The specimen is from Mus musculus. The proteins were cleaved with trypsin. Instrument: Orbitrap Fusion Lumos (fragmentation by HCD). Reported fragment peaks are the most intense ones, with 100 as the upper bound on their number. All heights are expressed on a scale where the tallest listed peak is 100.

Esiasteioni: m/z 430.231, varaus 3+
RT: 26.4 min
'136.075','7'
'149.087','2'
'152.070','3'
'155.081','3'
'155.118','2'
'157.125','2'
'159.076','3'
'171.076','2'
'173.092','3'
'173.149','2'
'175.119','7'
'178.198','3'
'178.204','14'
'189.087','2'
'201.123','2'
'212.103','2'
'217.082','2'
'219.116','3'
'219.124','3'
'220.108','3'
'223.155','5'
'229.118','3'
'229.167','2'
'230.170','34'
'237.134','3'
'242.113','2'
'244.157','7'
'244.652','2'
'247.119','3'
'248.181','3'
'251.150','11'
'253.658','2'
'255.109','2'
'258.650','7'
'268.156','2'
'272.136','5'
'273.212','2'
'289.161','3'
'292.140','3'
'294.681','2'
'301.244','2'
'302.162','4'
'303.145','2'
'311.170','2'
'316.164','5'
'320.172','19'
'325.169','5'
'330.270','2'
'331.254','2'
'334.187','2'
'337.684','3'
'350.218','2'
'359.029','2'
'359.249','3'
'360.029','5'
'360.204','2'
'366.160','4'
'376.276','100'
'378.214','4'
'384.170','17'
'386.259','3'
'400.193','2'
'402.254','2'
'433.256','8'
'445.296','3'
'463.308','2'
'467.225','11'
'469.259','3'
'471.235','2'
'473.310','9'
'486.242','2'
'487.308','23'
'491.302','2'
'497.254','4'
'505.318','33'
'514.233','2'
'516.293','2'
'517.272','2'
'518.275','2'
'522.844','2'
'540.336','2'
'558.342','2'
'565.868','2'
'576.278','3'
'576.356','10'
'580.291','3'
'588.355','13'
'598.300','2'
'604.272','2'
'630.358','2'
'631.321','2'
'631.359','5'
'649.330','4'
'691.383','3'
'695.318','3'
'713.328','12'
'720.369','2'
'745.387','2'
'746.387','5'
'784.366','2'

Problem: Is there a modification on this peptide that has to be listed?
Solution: Yes, list oxidation on M1 and a TMT 6/10/11-plex tag on K9.

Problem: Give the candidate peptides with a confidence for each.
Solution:
1) M[+15.9949]VHLTDAEK[+229.1629]: 95%

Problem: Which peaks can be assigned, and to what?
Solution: y1 376.28 | y2 505.32 | y3 576.36 | y4 691.38 | b3 384.17 | b4 497.25 | b5 598.30 | b6 713.33 | b7 784.37 | y1-NH3 359.25 | y2-H2O 487.31 | y2-H2O^2+ 244.16 | y2-NH3^2+ 244.65 | y3-H2O 558.34 | y4-NH3^2+ 337.68 | b3-CH4SO 320.17 | b3-H2O 366.16 | b4-CH4SO 433.26 | b5-H2O 580.29 | b6-CH4SO 649.33 | b6-H2O 695.32 | b7-CH4SO 720.37 | a2 219.12 | a4 469.26 | internal-TD-CO 189.09 | internal-TD 217.08 | internal-HL-CO 223.16 | internal-VH 237.13 | internal-HL 251.15 | internal-VHL 350.22 | internal-HLTD 467.23 | whole tag 230.17